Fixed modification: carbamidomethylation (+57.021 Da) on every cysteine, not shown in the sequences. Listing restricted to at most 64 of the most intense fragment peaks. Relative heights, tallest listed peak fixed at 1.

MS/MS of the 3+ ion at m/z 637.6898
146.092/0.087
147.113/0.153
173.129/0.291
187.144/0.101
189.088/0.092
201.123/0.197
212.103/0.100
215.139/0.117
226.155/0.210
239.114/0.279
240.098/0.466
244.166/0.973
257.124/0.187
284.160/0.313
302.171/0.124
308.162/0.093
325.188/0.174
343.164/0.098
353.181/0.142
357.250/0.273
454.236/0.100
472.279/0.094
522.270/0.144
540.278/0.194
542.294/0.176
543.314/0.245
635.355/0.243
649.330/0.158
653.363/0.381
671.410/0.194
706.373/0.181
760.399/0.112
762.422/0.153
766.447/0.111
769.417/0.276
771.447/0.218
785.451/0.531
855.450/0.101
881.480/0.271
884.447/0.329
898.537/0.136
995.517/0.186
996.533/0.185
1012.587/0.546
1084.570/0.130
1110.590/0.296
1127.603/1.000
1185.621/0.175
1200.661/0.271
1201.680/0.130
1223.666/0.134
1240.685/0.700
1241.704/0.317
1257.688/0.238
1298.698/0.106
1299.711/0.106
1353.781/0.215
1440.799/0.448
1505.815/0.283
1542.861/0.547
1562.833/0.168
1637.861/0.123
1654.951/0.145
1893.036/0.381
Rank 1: QQITSIIDNLNKADLPK (confidence 0.99)
Chemical formula: C83H143N23O28 | Calculated monoisotopic mass: 1910.0473 Da | Matched intensity: 62% | Bond coverage: 14 of 16 | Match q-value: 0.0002 | Source protein: Triosephosphate isomerase (TPI1, Q9P940) | Location: 18-34 | Stretches of unproven order: I3-T4
Peak identities:
- y1, 147.113
- SI-CO internal, 173.129
- IT-CO internal, 187.144
- TS internal, 189.088
- SI internal, 201.123
- IT internal, 215.139
- y2-H2O, 226.155
- b2-H2O, 239.114
- b2-NH3, 240.098
- y2, 244.166
- b2, 257.124
- ITS-H2O internal, 284.160
- ITS internal, 302.171
- IDN internal, 343.164
- b3-NH3, 353.181
- y3, 357.250
- y4, 472.279
- b5-H2O, 540.278
- y5, 543.314
- b6-H2O, 653.363
- y6, 671.410
- y14-H2O^2+, 762.422
- b7-H2O, 766.447
- y7, 785.451
- b8-H2O, 881.480
- y8, 898.537
- b9-H2O, 995.517
- y9, 1012.587
- y10, 1127.603
- y11-NH3, 1223.666
- y11, 1240.685
- y12, 1353.781
- y13, 1440.799
- y15, 1654.951

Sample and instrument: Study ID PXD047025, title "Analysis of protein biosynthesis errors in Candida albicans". Source species: Candida albicans. The study develops mass spectrometry and bioinformatics pipelines to detect low-level amino acid misincorporation across the Candida albicans proteome. It compares a wild-type strain with an engineered strain that misincorporates leucine at high levels at CUG codons. Each lysate was split into 8 gel fractions, and the fractions were reinjected using exclusion lists. Sample conditions: strain: T0; genotype: wild type; material: cells; medium: YPD; time: exponential phase (OD 1.0-1.5). Digest: trypsin. Data acquired on Q Exactive.